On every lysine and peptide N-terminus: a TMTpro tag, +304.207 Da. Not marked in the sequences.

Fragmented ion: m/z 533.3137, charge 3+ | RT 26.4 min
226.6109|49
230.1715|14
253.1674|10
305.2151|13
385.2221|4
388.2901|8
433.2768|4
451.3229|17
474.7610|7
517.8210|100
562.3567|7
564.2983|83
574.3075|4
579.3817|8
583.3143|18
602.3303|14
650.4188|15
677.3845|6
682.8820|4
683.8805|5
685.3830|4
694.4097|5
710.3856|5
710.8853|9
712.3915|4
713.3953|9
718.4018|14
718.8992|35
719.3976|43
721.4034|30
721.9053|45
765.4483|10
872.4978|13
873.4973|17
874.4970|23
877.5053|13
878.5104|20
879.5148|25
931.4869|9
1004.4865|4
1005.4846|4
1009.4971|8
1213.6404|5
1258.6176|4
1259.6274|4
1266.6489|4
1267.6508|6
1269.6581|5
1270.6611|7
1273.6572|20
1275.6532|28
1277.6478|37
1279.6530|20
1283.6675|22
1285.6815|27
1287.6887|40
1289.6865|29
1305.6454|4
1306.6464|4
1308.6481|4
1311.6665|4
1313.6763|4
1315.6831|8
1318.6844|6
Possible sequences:
#1 SGDLRDAQK [very high, 99%]
Modified residues: only the fixed ones; Molecular formula: C55[13C]14H118N16[15N]4O22; Matched intensity: 27%; Observed mass: 1596.919 Da; Order taken from the database: S1-D3
Annotation:
m/z 517.8210: y6++
m/z 564.2983: b3
m/z 451.3229: y1
m/z 650.4188: y3
m/z 305.2151: cleaved tag
m/z 765.4483: y4
m/z 931.4869: b6-NH3
m/z 579.3817: y2
m/z 474.7610: b6++
m/z 562.3567: y2-NH3
m/z 677.3845: b4
m/z 574.3075: b8++
m/z 385.2221: internal DLR

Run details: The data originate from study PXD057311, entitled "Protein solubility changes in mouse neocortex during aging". The sample originates from Mus musculus. Recorded for this sample: run type: fraction series; material: neocortex; fraction: basic pH fraction 64. The enzyme used for digestion was trypsin. Fragmentation was carried out by HCD, with Orbitrap Exploris 480 as the instrument.